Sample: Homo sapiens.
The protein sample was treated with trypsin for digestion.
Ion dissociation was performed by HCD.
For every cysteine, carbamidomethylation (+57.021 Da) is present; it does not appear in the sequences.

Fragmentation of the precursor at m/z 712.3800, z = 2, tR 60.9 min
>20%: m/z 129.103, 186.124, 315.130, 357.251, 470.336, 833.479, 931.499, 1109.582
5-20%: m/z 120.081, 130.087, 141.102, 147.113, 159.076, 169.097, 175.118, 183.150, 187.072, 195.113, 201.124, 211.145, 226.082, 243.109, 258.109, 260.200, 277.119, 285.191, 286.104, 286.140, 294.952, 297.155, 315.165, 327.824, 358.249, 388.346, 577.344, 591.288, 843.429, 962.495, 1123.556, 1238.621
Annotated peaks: {"y1": 147.113, "y2": 260.200, "y3": 357.251, "y4": 470.336, "y7": 833.479, "y9": 1109.582, "y10": 1238.621, "b2": 186.124, "b3": 315.165, "b5": 591.288, "y1-H2O": 129.103, "y1-NH3": 130.087, "b2-NH3": 169.097, "b3-H2O": 297.155, "internal LP-CO": 183.150, "internal LP": 211.145, "internal EF": 277.119, "imm(F)": 120.081}
ID: GKEFEFSQ[Deamidated]LPLK
How sure: 99%
Modifications: deamidation on Q8; Mass error: +4.2 ppm; Matched intensity: 62%; Cleavages seen: 7 of 11; From protein: Signal recognition particle receptor subunit beta (SRPRB, Q9Y5M8); Protein positions: 229-240; Taxon: Homo sapiens; Precursor neutral mass: 1422.745 Da